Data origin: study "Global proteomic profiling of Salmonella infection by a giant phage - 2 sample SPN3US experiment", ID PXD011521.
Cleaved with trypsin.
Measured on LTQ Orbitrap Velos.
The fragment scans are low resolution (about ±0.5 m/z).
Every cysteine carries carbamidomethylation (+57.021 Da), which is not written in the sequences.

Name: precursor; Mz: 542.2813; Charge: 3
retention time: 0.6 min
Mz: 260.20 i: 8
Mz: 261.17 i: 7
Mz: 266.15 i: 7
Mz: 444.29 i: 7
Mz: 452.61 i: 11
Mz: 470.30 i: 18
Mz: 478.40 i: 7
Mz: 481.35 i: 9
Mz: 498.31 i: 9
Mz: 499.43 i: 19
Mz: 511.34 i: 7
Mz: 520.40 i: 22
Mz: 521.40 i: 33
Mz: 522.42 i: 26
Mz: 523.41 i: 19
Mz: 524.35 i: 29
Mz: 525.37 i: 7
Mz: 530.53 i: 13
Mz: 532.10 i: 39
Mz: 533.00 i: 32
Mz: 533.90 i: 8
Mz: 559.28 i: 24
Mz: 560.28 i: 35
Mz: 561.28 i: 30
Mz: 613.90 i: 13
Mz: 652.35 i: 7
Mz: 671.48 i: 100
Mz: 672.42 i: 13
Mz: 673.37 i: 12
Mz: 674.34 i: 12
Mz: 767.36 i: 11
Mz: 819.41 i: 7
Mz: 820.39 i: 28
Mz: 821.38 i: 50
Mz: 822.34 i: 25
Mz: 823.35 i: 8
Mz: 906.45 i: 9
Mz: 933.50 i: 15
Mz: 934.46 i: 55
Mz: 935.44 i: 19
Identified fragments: 671.48 (y13^2), 613.90 (b12-18^2 or y12-18^2), 767.36 (y7), 481.35 (y9^2), 266.15 (b2-18), 478.40 (b9-18^2), 652.35 (y6)
Candidate peptides:
1) [Delta:H(2)C(2)]-EKPAVLGHDEAAYAK 0.35
Neutral mass: 1623.822 Da